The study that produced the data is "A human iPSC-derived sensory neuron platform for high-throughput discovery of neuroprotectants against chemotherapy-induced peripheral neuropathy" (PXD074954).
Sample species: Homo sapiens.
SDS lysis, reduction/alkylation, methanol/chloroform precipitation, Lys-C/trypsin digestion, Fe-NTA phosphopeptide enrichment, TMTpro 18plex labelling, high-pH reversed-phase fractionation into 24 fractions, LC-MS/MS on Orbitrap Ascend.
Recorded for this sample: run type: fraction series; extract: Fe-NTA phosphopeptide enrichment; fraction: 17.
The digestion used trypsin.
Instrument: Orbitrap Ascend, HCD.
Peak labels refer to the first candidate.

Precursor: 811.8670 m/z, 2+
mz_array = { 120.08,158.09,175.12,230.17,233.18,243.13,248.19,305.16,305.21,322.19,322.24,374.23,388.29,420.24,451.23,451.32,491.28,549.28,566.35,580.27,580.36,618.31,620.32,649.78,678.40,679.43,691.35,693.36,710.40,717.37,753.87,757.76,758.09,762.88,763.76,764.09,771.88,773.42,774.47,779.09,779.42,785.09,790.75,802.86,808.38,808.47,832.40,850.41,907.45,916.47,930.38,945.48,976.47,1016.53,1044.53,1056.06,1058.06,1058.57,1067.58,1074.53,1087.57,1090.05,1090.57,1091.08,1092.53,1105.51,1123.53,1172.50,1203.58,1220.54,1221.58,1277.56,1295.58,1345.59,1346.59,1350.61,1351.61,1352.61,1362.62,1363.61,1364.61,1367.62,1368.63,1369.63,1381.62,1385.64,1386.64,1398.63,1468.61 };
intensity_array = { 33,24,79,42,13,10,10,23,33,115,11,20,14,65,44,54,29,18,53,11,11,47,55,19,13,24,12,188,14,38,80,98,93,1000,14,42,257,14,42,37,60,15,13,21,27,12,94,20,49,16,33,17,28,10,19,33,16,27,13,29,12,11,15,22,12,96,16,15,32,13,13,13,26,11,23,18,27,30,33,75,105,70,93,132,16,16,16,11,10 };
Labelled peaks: 175.12 y1 +R; 322.19 y2 +F; 451.23 y3 +E; 580.27 y4 +E; 693.36 y5 +L; 808.38 y6 +D; 907.45 y7 +V; 420.24 b1 +[TMTpro]-D; 549.28 b2 +E; 930.38 b5 +S[Phospho]VD; 1172.50 b7 +LE; 158.09 y1-NH3; 305.16 y2-NH3; 976.47 y8-H3PO4; 1105.51 y9-H3PO4; 618.31 b3-H3PO4; 717.37 b4-H3PO4; 832.40 b5-H3PO4; 945.48 b6-H3PO4; 1074.53 b7-H3PO4; 762.88 precursor-H3PO4++; 802.86 precursor-H2O++; 243.13 LE internal; 120.08 imm(F); 305.21 whole tag
Peptide matches:
1. [TMTpro]-DES[Phospho]VDLEEFR (almost certain, 99%)
Modified residues: a TMTpro tag on the N-terminus and phosphorylation on S3 | Molecular formula: C60[13C]7H105N14[15N]2O28P | Bonds covered: 9 of 9 | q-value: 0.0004 | Source protein: Microprocessor complex subunit DGCR8 (DGCR8, Q8WYQ5) | Residues: 432-441 | Organism: Homo sapiens | Precursor neutral mass: 1621.719 Da